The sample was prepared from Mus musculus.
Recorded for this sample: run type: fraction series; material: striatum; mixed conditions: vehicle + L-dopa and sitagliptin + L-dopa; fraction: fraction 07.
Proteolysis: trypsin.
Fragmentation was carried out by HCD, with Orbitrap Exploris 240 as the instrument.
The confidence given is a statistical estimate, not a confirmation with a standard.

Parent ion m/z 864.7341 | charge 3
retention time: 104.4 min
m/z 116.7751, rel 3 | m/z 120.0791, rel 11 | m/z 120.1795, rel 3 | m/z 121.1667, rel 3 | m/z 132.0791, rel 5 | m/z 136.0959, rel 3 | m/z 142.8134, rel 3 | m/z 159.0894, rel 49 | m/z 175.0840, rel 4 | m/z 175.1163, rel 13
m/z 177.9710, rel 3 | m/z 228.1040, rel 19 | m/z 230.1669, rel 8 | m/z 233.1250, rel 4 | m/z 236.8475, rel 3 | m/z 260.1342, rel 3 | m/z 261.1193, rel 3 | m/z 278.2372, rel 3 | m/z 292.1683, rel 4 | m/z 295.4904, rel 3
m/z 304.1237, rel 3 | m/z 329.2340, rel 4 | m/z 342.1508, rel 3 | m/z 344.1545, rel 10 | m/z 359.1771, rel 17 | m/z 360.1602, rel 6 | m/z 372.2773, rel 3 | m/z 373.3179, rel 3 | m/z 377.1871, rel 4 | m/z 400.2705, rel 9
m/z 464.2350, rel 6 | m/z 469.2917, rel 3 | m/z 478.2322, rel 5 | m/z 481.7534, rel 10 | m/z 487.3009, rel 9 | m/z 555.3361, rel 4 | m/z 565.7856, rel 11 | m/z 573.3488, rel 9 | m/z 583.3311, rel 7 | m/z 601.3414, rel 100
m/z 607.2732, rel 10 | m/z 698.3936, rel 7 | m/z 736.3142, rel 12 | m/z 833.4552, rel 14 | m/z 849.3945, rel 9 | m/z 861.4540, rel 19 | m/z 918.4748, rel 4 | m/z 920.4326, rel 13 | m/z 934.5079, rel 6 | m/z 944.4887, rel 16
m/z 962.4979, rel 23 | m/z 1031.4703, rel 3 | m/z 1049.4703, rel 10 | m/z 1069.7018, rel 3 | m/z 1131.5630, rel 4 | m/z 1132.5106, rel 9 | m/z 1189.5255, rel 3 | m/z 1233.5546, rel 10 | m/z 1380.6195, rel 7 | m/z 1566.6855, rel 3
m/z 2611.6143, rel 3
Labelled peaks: 175.12 is y1 +R, 377.19 is y2 +W[Oxidation], 478.23 is y3 +T, 607.27 is y4 +E, 736.31 is y5 +E, 849.39 is y6 +L, 920.43 is y7 +A, 1049.47 is y8 +E, 329.23 is b1 +[TMT6plex]-V, 400.27 is b2 +A, 487.30 is b3 +S, 601.34 is b4 +N, 698.39 is b5 +P, 861.45 is b6 +Y, 962.50 is b7 +T, 359.18 is y2-H2O, 360.16 is y2-NH3, 1031.47 is y8-H2O, 1132.51 is y9-CH4SO, 1233.55 is y10-CH4SO, 1380.62 is y11-CH4SO, 469.29 is b3-H2O, 583.33 is b4-H2O, 944.49 is b7-H2O, 372.28 is a2, 573.35 is a4, 833.46 is a6, 934.51 is a7, 233.13 is int(PY-CO), 261.12 is int(PY), 304.12 is int(TW[Oxidation]), 120.08 is Imm-F, 159.09 is Imm-W, 230.17 is tag ion
Likeliest peptide: [TMT6plex]-VASNPYTWFTM[Oxidation]EALEETW[Oxidation]R - 80% / [TMT6plex]-VASNPYTW[Oxidation]FTMEALEETW[Oxidation]R - 10%
Organism: Mus musculus